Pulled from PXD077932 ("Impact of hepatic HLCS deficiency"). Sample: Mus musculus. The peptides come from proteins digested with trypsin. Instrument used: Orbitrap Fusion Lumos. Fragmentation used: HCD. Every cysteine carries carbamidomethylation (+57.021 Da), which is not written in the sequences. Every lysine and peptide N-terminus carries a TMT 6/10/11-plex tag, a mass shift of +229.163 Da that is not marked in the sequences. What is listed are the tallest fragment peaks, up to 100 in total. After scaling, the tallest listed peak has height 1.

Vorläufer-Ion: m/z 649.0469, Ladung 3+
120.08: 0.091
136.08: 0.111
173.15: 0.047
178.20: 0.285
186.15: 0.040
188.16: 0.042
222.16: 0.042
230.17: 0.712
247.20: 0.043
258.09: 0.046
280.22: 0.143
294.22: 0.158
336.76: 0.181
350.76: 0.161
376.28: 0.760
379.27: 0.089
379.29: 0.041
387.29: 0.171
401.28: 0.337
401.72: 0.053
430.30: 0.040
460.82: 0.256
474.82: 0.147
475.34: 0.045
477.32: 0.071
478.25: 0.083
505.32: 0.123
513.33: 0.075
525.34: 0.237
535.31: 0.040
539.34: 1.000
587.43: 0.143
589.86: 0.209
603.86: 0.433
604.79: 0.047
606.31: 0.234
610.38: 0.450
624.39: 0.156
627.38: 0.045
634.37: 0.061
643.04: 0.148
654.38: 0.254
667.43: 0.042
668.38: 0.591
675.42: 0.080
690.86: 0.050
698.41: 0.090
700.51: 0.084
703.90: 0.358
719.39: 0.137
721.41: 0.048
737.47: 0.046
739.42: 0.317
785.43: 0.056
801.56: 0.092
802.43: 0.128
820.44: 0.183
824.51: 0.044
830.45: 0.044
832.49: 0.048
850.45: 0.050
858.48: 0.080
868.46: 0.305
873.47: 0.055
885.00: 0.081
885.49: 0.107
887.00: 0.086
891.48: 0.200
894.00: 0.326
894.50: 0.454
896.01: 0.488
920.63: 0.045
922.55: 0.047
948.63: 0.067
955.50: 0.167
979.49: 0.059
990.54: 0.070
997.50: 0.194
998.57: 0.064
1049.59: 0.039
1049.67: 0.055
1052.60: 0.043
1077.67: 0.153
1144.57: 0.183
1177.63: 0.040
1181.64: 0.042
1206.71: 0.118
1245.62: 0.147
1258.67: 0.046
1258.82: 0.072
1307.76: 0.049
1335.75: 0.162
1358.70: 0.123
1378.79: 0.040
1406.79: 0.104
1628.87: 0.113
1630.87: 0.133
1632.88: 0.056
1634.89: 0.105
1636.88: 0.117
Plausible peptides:
1) KLTFEEEAYK (0.99)
PTMs: only the fixed ones | Calculated mass: 1944.1177 Da | Matched intensity: 53% | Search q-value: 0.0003 | Protein match: Protein HTATIP2 (Htatip2, Q9Z2G9) | Neutral mass: 1944.119 Da | Residues the ladder does not order: none
Assignments: 120.08 (Imm-F), 136.08 (Imm-Y), 230.17 (cleaved tag), 294.22 (b1^2), 350.76 (b2^2), 376.28 (y1), 401.28 (b3^2), 474.82 (b4^2), 539.34 (y2), 587.43 (b1), 603.86 (b6^2), 610.38 (y3), 643.04 (p-H2O^3), 668.38 (b7^2), 700.51 (b2), 703.90 (b8^2), 721.41 (y4-H2O), 739.42 (y4), 785.43 (b9^2), 801.56 (b3), 850.45 (y5-H2O), 868.46 (y5), 920.63 (a4), 948.63 (b4), 979.49 (y6-H2O), 997.50 (y6), 1049.67 (a5), 1077.67 (b5), 1144.57 (y7), 1206.71 (b6), 1245.62 (y8), 1307.76 (a7), 1335.75 (b7), 1358.70 (y9), 1378.79 (a8), 1406.79 (b8)